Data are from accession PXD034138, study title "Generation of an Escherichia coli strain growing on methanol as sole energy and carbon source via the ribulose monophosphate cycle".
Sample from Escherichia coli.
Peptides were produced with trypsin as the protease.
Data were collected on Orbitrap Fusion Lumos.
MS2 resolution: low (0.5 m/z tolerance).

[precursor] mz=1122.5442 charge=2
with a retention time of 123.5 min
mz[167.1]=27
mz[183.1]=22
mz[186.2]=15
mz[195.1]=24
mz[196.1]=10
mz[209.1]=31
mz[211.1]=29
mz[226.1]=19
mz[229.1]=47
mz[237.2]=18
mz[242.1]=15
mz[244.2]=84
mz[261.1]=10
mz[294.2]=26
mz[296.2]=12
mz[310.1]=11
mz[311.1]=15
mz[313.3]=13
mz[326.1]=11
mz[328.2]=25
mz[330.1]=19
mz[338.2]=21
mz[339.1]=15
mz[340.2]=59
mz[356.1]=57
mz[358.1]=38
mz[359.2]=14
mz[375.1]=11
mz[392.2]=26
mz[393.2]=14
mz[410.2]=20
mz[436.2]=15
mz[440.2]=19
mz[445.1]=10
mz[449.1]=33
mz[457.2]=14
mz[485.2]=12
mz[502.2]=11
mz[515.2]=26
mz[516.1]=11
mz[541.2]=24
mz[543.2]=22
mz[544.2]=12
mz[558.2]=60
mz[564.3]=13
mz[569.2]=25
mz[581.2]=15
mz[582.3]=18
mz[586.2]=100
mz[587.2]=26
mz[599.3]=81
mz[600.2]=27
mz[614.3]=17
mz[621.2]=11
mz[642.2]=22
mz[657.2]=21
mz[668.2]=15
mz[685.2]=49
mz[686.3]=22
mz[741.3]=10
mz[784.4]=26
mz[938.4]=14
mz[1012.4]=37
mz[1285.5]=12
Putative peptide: (carb)-GQYGHVVIDMYPLEPGSNPK, 85%; another sequence or form, 15%
Modified residues: carbamylation on the N-terminus; Molecular formula: C100H150N26O31S; Calculated monoisotopic mass: 2243.0681 Da; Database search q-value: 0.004
Assigned peaks:
244.2 → y2
358.1 → y3
445.1 → y4
502.2 → y5
599.3 → y6
938.4 → y9
229.1 → b2
392.2 → b3
449.1 → b4
586.2 → b5
685.2 → b6
784.4 → b7
1012.4 → b9
226.1 → y2-H2O
340.2 → y3-H2O
485.2 → y5-NH3
581.2 → y6-H2O
582.3 → y6-NH3
211.1 → b2-H2O
375.1 → b3-NH3
569.2 → b5-NH3
668.2 → b6-NH3
558.2 → a5
657.2 → a6
587.2 → b5 iso1
600.2 → y6 iso1
686.3 → b6 iso1